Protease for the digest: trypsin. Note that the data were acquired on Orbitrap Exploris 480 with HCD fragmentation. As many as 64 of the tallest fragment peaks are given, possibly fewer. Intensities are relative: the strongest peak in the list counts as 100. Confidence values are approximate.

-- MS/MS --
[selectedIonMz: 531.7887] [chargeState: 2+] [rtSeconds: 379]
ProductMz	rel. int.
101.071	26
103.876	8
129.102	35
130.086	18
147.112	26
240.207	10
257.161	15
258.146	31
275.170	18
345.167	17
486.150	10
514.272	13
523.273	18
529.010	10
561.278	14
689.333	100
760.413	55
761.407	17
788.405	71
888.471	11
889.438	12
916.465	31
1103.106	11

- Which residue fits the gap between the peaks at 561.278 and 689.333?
  The difference is 128.055, which corresponds to glutamine (Q), residue mass 128.059.

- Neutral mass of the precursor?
  Neutral mass: 1061.563 Da; formula: (m/z − 1.00728) × 2.

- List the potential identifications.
  GRFEAQVQK (98%)

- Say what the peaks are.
  101.071 is imm. Q, 129.102 is y1-H2O, 130.086 is y1-NH3, 147.112 is y1, 257.161 is y2-H2O, 258.146 is y2-NH3, 275.170 is y2, 345.167 is b6++, 523.273 is p-NH3++, 561.278 is b5, 689.333 is b6, 760.413 is a7, 788.405 is b7, 888.471 is a8, 916.465 is b8

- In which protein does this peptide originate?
  Lysine--tRNA ligase (lysS, A0A4P9C887), residues 420 to 428.

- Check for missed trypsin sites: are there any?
  Missed cleavages: 1; C-terminal to R2.